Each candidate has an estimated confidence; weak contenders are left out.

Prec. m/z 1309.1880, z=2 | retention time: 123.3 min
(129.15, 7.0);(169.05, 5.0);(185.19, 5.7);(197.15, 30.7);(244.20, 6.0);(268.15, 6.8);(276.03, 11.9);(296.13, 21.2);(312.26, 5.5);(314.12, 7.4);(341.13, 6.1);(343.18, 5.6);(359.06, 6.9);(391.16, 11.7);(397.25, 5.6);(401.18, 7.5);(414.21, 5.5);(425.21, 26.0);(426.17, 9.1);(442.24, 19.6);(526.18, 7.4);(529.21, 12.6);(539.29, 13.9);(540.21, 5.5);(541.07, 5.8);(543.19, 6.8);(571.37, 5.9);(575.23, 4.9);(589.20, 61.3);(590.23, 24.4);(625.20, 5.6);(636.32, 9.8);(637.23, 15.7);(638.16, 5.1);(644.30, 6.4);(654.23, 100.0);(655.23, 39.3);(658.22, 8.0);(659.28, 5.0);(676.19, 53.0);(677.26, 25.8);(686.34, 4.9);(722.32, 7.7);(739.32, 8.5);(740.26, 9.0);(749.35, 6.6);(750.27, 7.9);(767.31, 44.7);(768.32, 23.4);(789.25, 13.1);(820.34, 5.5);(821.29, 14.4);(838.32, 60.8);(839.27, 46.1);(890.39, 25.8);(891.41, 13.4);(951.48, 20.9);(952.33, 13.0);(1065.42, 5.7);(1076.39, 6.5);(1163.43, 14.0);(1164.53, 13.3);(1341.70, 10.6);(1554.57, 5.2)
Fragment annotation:
- b6, 654.23
- y5, 589.20
- b8, 838.32
- y6, 676.19
- b7, 767.31
- b6+i, 655.23
- b2, 197.15
- b4, 425.21
- y6+i, 677.26
- y8, 890.39
- y5+i, 590.23
- b7+i, 768.32
- b3, 296.13
- b9, 951.48
- b6-NH3, 637.23
- b8-NH3, 821.29
- y11, 1163.43
- b5, 539.29
- y8+i, 891.41
- y7, 789.25
- b9+i, 952.33
- y2, 276.03
- y3, 391.16
- b12, 1341.70
- b6-H2O, 636.32
- b4+i, 426.17
- a7, 739.32
- y6-H2O, 658.22
- b7-NH3, 750.27
- a3, 268.15
- b7-H2O, 749.35
- y10, 1076.39
- a4, 397.25
- b5+i, 540.21
- b8-H2O, 820.34
- b6-NH3+i, 638.16
- a2, 169.05
Possible peptides:
* (+26.02)-LGVENDIALLNYLSSVTLSPTDKE (prob. 85%)
Modifications: an acetaldehyde adduct on the N-terminus; Calculated mass: 2616.3534 Da; Mass error: +3.1 ppm; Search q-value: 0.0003; Order not shown by the fragments: L1-G2, L10-Y12, S15-V16, P20-T21, K23-E24

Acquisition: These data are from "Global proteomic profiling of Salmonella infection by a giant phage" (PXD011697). The material is from Salmonella phage SPN3US. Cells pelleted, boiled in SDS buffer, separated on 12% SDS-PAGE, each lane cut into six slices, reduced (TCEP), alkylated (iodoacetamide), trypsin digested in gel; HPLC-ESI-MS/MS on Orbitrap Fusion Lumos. The sample: material: cells; medium: M9CA medium with glucose. Protein cleavage by trypsin. Measurements were performed with Orbitrap Fusion Lumos as the instrument. Fragment masses are of low resolution, good to about 0.5 m/z.